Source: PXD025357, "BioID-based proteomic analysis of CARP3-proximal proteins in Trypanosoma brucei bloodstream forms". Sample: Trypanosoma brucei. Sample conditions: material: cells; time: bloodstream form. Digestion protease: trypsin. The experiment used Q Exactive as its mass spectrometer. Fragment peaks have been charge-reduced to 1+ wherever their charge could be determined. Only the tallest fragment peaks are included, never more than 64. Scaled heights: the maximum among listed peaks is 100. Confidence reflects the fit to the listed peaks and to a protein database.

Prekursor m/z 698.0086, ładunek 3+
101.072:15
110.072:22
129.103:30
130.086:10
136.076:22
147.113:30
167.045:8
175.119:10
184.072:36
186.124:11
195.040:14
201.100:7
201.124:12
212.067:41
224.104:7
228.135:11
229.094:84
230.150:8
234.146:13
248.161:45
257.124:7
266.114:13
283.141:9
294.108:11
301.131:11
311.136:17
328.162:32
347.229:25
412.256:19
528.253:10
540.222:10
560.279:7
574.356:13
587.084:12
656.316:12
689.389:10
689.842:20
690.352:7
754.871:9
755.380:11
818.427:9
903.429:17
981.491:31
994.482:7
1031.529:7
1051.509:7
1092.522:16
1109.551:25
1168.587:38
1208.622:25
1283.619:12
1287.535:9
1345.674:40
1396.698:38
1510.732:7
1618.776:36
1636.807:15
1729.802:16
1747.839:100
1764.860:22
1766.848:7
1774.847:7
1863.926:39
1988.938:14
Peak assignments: 1747.839 y14-NH3 | 229.094 b2 | 248.161 y2 | 212.067 b2-NH3 | 1345.674 y11 | 1863.926 y15 | 1618.776 y13-H2O | 328.162 b3 | 981.491 y8 | 129.103 y1-H2O | 147.113 y1 | 1208.622 y10 | 1109.551 y9 | 347.229 y3 | 1764.860 y14 | 136.076 imm(Y) | 110.072 imm(H) | 311.136 b3-NH3 | 1092.522 y9-NH3 | 101.072 imm(Q) | 1636.807 y13 | 574.356 y5 | 201.124 int. VT | 301.131 int. YH | 228.135 int. VQ | 130.086 y1-NH3 | 689.389 y6 | 754.871 y12++ | 818.427 y7 | 230.150 y2-H2O | 201.100 a2 | 257.124 int. QQ
Possible sequences: {"NNVQQYHVQYEDNIVTK": "99%"}
Theoretical neutral mass: 2091.0021 Da; Order not shown by the fragments: N13-I14